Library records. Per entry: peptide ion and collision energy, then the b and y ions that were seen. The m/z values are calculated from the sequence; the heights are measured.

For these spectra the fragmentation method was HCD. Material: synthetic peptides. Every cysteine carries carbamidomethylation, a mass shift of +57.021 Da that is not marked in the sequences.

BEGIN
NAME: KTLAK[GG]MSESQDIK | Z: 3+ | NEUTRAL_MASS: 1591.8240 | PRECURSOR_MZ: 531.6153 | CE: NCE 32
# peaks
147.113/280 y1
230.150/70 b2
260.197/549 y2
295.661/10 y5 2+
328.708/80 b5 2+
343.234/70 b3
375.224/110 y3
403.698/30 y7 2+
414.271/190 b4
437.744/20 b7 2+
502.266/20 b8 2+
503.282/100 y4
545.782/20 b9 2+
590.314/569 y5
625.806/80 y10 2+
656.409/210 b5
667.324/40 b11 2+
682.348/30 y11 2+
719.357/390 y6
723.867/20 b12 2+
732.872/30 y12 2+
787.449/60 b6
806.389/999 y7
874.482/30 b7
937.430/400 y8
1003.524/30 b8
1179.567/20 y9
1250.604/30 y10
END

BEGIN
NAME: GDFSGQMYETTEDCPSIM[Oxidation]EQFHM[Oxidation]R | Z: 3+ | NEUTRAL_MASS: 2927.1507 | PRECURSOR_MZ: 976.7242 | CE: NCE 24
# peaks
173.056/30 b2
175.119/70 y1
320.124/150 b3
322.154/60 y2
407.156/180 b4
459.213/70 y3
464.178/40 b5
505.713/70 y7 2+
592.236/170 b6
606.282/40 y4
654.297/180 y10 2+
723.277/220 b7
734.312/160 y11 2+
791.826/90 y12 2+
856.347/120 y13 2+
863.383/30 y6
886.340/100 b8
906.871/210 y14 2+
957.395/480 y15 2+
1010.418/90 y7
1021.916/569 y16 2+
1103.448/999 y17 2+
1123.502/20 y8
1168.968/599 y18 2+
1210.534/30 y9
1217.478/30 b11
1232.997/140 y19 2+
1261.508/370 y20 2+
1305.024/270 y21 2+
1307.587/90 y10
1467.618/70 y11
1582.645/30 y12
END

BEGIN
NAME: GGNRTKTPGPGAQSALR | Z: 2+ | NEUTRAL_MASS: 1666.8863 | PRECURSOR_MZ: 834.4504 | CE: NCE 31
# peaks
175.119/420 y1
359.240/20 y3
385.194/140 b4
446.272/30 y4
486.242/40 b5
614.337/70 b6
655.334/30 b14 2+
715.385/90 b7
720.408/50 y14 2+
747.395/50 b16 2+
777.429/100 y15 2+
799.442/50 y8
812.437/999 b8
869.459/60 b9
953.516/430 y10
1054.564/130 y11
1094.570/30 b12
1182.659/90 y12
1283.707/150 y13
1493.782/130 b16
END